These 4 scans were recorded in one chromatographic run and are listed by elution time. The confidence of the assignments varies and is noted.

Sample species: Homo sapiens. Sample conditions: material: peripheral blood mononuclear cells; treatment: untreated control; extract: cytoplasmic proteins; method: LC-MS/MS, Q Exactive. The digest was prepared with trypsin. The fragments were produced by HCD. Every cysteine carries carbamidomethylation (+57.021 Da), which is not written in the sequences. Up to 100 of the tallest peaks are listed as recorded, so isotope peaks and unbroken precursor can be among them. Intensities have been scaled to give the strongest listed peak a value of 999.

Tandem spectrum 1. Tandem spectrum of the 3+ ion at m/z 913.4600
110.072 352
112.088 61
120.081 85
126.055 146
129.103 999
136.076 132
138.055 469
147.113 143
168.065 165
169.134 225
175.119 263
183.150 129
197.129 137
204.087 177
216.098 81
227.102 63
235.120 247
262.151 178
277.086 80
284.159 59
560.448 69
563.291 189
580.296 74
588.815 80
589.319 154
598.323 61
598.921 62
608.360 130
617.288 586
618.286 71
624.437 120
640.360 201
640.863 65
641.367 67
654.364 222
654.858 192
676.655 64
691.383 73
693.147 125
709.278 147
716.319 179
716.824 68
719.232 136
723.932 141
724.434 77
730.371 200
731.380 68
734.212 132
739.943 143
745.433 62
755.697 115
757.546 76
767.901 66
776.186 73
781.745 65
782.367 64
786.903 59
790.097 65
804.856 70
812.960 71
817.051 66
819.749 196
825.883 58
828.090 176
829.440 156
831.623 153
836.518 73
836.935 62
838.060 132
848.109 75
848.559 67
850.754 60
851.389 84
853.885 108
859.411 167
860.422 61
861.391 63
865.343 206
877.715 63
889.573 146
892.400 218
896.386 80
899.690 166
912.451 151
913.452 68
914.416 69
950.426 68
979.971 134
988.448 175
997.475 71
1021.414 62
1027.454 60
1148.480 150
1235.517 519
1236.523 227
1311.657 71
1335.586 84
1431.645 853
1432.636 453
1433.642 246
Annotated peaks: y1 at 175.119; y2 at 262.151; y5 at 617.288; y6 at 730.371; y7 at 859.411; y8 at 988.448; y9 at 1148.480; y10 at 1235.517; y12 at 1431.645; y12(2+) at 716.319; y17(2+) at 997.475; b6 at 745.433; b11(2+) at 654.364; b10-H2O(2+) at 588.815; p(3+) at 913.452; internal PVS at 284.159; internal PHSQI at 563.291; imm(H) at 110.072; imm(R-NH3) at 112.088; y5 iso1 at 618.286; y12(2+) iso1 at 716.824; y6 iso1 at 731.380; y7 iso1 at 860.422; y10 iso1 at 1236.523; y12 iso1 at 1432.636; y12 iso2 at 1433.642
Matches: {"KVEM[Oxidation]LKPHSQIPVSCEELPEESR": 0.90}
Residues the ladder does not order: K1-K6, P7-I11, P12-V13, P19-E21

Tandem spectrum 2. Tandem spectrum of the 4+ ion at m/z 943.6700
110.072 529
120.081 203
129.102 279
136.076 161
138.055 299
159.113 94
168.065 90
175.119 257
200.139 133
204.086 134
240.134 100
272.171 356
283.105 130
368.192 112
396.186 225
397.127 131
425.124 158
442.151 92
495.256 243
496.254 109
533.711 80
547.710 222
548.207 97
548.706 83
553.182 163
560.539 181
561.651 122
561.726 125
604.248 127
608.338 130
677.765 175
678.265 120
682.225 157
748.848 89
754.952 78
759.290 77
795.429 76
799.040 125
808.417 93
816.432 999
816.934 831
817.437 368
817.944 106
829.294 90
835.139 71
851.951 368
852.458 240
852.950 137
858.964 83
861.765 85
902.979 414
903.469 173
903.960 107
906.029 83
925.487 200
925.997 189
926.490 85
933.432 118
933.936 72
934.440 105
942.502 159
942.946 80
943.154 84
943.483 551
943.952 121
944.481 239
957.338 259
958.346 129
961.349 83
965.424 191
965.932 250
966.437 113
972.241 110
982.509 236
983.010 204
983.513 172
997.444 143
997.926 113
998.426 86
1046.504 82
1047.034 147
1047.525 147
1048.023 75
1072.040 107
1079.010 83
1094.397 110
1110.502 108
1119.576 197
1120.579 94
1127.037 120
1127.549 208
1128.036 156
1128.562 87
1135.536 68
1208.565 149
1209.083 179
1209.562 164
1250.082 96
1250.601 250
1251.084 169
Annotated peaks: y1 at 175.119; y11 at 1119.576; y16(2+) at 816.432; y17(2+) at 851.951; y18(2+) at 925.487; y19(2+) at 982.509; y20(2+) at 1047.034; y21(2+) at 1127.037; y22(2+) at 1208.565; y29(3+) at 1110.502; b4 at 442.151; b5-NH3 at 553.182; b6-NH3 at 682.225; b7-NH3 at 829.294; b8-NH3 at 957.338; b9-NH3 at 1094.397; b9-NH3(2+) at 547.710; b10-NH3(2+) at 604.248; imm(H) at 110.072; imm(F) at 120.081; imm(Y) at 136.076; b9-NH3(2+) iso1 at 548.207; b9-NH3(2+) iso2 at 548.706; y16(2+) iso1 at 816.934; y16(2+) iso2 at 817.437; y16(2+) iso3 at 817.944; y17(2+) iso1 at 852.458; b8-NH3 iso1 at 958.346; y19(2+) iso1 at 983.010; y19(2+) iso2 at 983.513; y11 iso1 at 1120.579; y21(2+) iso1 at 1127.549
Matches: {"CGSHQEFQHIMYCENFAPGTTRPGPPPVSQGQR as its M+1 isotope": 0.65, "CGSHQEFQ[Deamidated]HIMYCENFAPGTTRPGPPPVSQGQR": 0.15, "anything else": 0.20}
Deamidation and a 13C precursor both add about 1 Da.

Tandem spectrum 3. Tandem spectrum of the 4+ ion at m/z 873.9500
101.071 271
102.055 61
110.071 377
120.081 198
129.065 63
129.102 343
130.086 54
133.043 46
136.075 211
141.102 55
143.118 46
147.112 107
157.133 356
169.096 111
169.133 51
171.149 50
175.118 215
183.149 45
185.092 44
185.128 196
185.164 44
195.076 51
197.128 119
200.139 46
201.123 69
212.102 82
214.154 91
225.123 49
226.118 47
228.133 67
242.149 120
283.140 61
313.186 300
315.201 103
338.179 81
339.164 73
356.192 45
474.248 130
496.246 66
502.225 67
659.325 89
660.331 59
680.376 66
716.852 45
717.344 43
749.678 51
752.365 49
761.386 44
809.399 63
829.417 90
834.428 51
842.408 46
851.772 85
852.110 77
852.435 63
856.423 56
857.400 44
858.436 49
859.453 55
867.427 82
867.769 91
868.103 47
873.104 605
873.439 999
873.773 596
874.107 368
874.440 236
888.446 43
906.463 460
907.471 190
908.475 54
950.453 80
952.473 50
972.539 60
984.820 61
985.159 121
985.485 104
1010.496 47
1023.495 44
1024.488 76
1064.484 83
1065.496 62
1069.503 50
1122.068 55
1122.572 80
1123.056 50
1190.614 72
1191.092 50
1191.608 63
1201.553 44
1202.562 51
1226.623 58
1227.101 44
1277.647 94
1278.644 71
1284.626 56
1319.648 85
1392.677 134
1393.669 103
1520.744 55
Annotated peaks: y1 at 175.118; y2 at 338.179; y4 at 496.246; y6 at 680.376; y8 at 906.463; y11 at 1190.614; y12 at 1277.647; y13 at 1392.677; y15(2+) at 829.417; y21(2+) at 1122.068; y27(3+) at 952.473; y28(3+) at 984.820; b2 at 185.128; b3 at 313.186; y8-H2O at 888.446; y14-NH3(2+) at 752.365; b13-NH3 at 1319.648; b14-H2O(2+) at 716.852; b14-NH3(2+) at 717.344; a2 at 157.133; internal PA-CO at 141.102; internal PA at 169.096; internal IN-CO at 200.139; internal SI at 201.123; internal NP at 212.102; internal IQ-CO at 214.154; internal IN at 228.133; internal IQ at 242.149; internal NPA at 283.140; internal QIN at 356.192; internal PAFAD at 502.225; imm(Q) at 101.071; imm(E) at 102.055; imm(H) at 110.071; imm(F) at 120.081; imm(Y) at 136.075; y8 iso1 at 907.471; y8 iso2 at 908.475; y28(3+) iso1 at 985.159; y28(3+) iso2 at 985.485; y21(2+) iso1 at 1122.572; y11 iso1 at 1191.608; y12 iso1 at 1278.644; y13 iso1 at 1393.669
Matches: {"AIQINPAFADAHSNLASIHKDSGNIPEAIASYR as its M+1 isotope": 0.90}
Residues the ladder does not order: A1-I2, I4-N5, A7-H12, S13-I18, H19-K20, G23-I25, P26-E27, A28-I29, A30-S31

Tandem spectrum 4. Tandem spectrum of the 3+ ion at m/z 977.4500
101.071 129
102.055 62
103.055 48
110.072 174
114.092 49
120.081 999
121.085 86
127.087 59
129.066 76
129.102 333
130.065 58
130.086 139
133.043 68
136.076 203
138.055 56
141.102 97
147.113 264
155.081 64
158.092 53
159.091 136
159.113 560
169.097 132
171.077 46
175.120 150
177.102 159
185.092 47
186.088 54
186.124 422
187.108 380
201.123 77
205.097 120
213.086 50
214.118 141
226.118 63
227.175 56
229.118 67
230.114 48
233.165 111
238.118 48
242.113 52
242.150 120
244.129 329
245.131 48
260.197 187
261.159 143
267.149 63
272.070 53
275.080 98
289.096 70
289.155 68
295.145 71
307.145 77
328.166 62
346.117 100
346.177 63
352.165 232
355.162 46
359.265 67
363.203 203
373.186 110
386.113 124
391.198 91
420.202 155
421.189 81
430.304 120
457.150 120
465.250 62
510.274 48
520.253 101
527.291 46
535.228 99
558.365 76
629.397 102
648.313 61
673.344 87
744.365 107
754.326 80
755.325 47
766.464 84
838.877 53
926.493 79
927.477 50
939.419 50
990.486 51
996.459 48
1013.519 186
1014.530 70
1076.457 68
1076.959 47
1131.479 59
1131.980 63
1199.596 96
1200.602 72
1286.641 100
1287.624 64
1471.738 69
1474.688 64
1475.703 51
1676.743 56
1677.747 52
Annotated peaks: y1 at 147.113; y2 at 260.197; y3 at 359.265; y4 at 430.304; y5 at 558.365; y6 at 629.397; y7 at 766.464; y8 at 926.493; y9 at 1013.519; y10 at 1199.596; y11 at 1286.641; y15(2+) at 838.877; b2 at 187.108; b3 at 244.129; b4 at 391.198; y1-H2O at 129.102; y1-NH3 at 130.086; y20-NH3(2+) at 1131.479; b2-H2O at 169.097; b3-H2O at 226.118; b4-H2O at 373.186; b5-H2O at 520.253; a2 at 159.113; a4 at 363.203; internal NA-CO at 158.092; internal GF-CO at 177.102; internal NA at 186.088; internal GF at 205.097; internal FL-CO at 233.165; internal LQ at 242.150; internal FL at 261.159; internal FF-CO at 267.149; internal CN at 275.080; internal QC at 289.096; internal FF at 295.145; internal CNA at 346.117; internal GFF at 352.165; internal GFFL at 465.250; imm(Q) at 101.071; imm(E) at 102.055; imm(H) at 110.072; imm(F) at 120.081; imm(C(cam)) at 133.043; imm(W) at 159.091; imm(F) iso1 at 121.085; b3 iso1 at 245.131; y9 iso1 at 1014.530; y20-NH3(2+) iso1 at 1131.980; y10 iso1 at 1200.602
Matches: {"SVGFFLQCNAESDSTSWSCHAQAVLK as its M+1 isotope": 0.80, "SVGFFLQCN[Deamidated]AESDSTSWSCHAQAVLK": 0.10}
Deamidation and a 13C precursor both add about 1 Da.